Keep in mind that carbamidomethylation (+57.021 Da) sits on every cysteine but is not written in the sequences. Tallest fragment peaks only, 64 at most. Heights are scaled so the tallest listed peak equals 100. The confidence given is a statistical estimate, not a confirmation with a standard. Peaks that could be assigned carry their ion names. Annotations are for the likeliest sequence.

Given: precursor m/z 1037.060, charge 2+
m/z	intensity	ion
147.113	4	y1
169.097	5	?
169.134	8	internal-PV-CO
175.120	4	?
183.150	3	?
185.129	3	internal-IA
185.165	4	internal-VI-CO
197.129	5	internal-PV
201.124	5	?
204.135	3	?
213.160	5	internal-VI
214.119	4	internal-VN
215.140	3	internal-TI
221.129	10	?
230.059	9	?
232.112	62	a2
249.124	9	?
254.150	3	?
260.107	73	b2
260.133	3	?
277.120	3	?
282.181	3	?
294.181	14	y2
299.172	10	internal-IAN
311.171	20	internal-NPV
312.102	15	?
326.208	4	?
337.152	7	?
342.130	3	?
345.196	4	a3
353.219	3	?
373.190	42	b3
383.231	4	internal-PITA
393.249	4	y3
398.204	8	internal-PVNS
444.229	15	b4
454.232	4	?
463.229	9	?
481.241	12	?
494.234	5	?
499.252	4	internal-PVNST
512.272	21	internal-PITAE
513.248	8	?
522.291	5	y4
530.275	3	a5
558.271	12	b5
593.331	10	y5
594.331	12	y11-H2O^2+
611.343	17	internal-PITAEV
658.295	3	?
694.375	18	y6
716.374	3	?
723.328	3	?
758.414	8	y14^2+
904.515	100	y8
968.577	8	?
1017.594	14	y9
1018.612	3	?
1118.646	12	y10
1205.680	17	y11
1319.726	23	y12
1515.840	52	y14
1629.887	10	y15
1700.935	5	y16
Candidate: CVIANPVNSTIPITAEVFK
Estimated confidence: 0.99
Molecular formula: C93H153N23O28S
Theoretical neutral mass: 2072.0976 Da
Matched intensity: 81%
Bond coverage: 15 of 18
Source protein: Malate dehydrogenase, mitochondrial (MDH2, P40926)
Species: Homo sapiens
Observed mass: 2072.105 Da
Order not shown by the fragments: C1-V2, P6-V7, P12-I13

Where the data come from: Biological source: Homo sapiens. Recorded for this sample: material: colon mucosa biopsy (sigmoid); clinical group: ulcerative colitis (non-inflamed tissue); method: nanoLC C18, Q Exactive Plus, positive DDA, label-free. The method of fragmentation was HCD.